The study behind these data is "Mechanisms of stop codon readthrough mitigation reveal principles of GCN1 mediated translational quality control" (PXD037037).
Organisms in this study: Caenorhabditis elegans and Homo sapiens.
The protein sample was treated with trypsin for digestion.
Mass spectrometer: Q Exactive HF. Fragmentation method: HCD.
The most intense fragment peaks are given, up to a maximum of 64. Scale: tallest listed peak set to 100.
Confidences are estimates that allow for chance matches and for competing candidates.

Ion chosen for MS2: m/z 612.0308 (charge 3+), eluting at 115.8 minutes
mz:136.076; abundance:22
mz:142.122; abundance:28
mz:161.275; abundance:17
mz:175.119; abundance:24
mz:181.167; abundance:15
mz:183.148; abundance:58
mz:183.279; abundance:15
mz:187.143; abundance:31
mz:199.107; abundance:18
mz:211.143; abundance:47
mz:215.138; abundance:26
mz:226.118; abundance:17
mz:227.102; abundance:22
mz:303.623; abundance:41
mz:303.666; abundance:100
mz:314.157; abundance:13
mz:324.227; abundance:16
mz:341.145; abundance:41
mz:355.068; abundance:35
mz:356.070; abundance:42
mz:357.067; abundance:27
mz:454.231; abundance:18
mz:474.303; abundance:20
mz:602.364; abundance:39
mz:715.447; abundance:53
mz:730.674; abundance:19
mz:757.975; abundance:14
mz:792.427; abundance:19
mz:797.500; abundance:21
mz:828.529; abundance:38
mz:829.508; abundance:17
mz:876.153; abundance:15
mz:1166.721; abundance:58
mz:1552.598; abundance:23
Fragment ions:
mz,ion
175.119,y1
187.143,a2
215.138,b2
341.145,internal-PEN
454.231,internal-PENL
474.303,y3
602.364,y4
715.447,y5
828.529,y6
1166.721,y9
Peptide call: ITPENLPQILLQLK(+58.01)R (75%)
Observed mass: 1833.071 Da